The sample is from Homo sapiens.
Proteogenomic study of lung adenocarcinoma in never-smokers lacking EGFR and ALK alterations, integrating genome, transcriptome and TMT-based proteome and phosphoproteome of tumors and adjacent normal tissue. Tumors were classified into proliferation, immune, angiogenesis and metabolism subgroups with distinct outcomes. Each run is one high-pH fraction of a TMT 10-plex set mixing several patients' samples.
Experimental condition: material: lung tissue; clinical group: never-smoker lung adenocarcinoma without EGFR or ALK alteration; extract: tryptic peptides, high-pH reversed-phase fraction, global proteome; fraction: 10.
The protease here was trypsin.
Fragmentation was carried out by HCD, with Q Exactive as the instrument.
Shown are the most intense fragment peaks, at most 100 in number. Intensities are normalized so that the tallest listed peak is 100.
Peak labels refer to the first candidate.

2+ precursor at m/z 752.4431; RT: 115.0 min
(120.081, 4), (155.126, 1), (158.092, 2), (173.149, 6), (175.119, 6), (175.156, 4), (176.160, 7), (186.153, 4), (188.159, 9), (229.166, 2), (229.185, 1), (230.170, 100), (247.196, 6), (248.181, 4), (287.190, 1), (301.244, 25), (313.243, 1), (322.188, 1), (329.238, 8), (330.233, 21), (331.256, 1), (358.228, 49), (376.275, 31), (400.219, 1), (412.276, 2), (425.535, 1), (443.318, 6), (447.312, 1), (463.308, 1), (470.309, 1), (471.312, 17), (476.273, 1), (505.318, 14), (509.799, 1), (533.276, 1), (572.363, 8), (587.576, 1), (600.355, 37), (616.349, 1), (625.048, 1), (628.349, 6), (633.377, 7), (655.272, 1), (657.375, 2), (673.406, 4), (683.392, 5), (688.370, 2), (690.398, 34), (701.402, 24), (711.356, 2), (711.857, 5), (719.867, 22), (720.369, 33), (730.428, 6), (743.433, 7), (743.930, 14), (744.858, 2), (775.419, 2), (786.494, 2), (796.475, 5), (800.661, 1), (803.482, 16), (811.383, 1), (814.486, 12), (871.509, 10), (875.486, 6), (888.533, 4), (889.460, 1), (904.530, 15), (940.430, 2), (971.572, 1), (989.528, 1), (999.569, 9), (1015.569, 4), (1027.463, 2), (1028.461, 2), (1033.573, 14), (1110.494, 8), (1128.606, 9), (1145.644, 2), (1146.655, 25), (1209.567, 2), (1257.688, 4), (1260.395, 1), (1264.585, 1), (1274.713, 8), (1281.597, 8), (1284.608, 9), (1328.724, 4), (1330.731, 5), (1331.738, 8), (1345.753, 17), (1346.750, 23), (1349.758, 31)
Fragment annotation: 376.275 y1+; 505.318 y2+; 633.377 y3+; 690.398 y4+; 803.482 y5+; 904.530 y6+; 1033.573 y7+; 1146.655 y8+; 358.228 b1+; 471.312 b2+; 600.355 b3+; 701.402 b4+; 814.486 b5+; 871.509 b6+; 999.569 b7+; 1128.606 b8+; 616.349 y3-NH3+; 1015.569 y7-H2O+; 683.392 b4-H2O+; 796.475 b5-H2O+; 330.233 a1+; 443.318 a2+; 572.363 a3+; 673.406 a4+; 786.494 a5+; 971.572 a7+; 743.433 precursor-H2O++; 743.930 precursor-NH3++; 400.219 int(TLGQ); 230.170 whole tag
Top hit: [TMT6plex]-QLETLGQEK[TMT6plex] [99%]
Mods: a TMT 6/10/11-plex tag on the N-terminus and a TMT 6/10/11-plex tag on K9
Formula: C60[13C]8H116N14[15N]2O21
Calculated mass: 1502.8710 Da
From protein: Keratin, type II cytoskeletal 8 (KRT8, P05787)
Location: 150-158
Protein's organism: Homo sapiens
Precursor neutral mass: 1502.872 Da
Order taken from the database: none